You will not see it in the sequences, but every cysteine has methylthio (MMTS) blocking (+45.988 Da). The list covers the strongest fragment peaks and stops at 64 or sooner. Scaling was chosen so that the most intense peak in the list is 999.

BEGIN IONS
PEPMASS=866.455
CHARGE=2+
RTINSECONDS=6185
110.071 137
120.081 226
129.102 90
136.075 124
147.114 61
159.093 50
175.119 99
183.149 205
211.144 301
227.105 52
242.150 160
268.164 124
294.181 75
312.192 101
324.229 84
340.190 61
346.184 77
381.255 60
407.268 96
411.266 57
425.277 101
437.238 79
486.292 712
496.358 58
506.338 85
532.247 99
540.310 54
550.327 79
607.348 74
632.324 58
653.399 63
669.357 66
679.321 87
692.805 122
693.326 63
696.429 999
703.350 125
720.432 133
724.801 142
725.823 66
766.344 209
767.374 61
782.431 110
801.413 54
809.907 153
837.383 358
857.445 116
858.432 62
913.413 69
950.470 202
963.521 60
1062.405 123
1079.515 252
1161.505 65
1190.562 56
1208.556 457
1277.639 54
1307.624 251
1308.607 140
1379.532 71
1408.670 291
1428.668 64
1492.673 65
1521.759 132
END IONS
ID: LPLTVEEIASFGEGNR (confidence 99%)
Modified residues: none | Formula: C76H122N20O26 | Explained intensity: 46% | Cleavages seen: 13 of 15 | Protein match: FYVE and coiled-coil domain-containing protein 1 (Fyco1, D3Z9D2) | Residues: 1323-1338 | Precursor neutral mass: 1730.895 Da | Residues whose order the peaks leave open: G12-E13, G14-N15
What each peak is: y1 at 175.119 | y3 at 346.184 | y5 at 532.247 | y6 at 679.321 | y7 at 766.344 | y8 at 837.383 | y9 at 950.470 | y10 at 1079.515 | y11 at 1208.556 | y12 at 1307.624 | y13 at 1408.670 | y14 at 1521.759 | y15^2 at 809.907 | b2 at 211.144 | b3 at 324.229 | b4 at 425.277 | b7 at 782.431 | b4-18 at 407.268 | b5-18 at 506.338 | a2 at 183.149 | parent-18^2 at 857.445 | int. PLT-18 at 294.181 | int. PLT at 312.192 | imm F at 120.081

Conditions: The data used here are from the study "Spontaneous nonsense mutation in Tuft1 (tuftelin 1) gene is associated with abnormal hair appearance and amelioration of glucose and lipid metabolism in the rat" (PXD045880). Sample source (organism): Rattus norvegicus. The study asks how a spontaneous nonsense mutation in the Tuft1 gene, found in the BXH6 recombinant inbred rat strain, affects glucose and lipid metabolism. Liver proteomes of four wild-type and four Tuft1 mutant BXH6 rats were compared by label-free DDA proteomics. The sample: strain: BXH6 recombinant inbred; material: liver; genotype: wild type. Protein digestion was performed with trypsin. The instrument in this experiment was Orbitrap Exploris 480; ions were fragmented by HCD.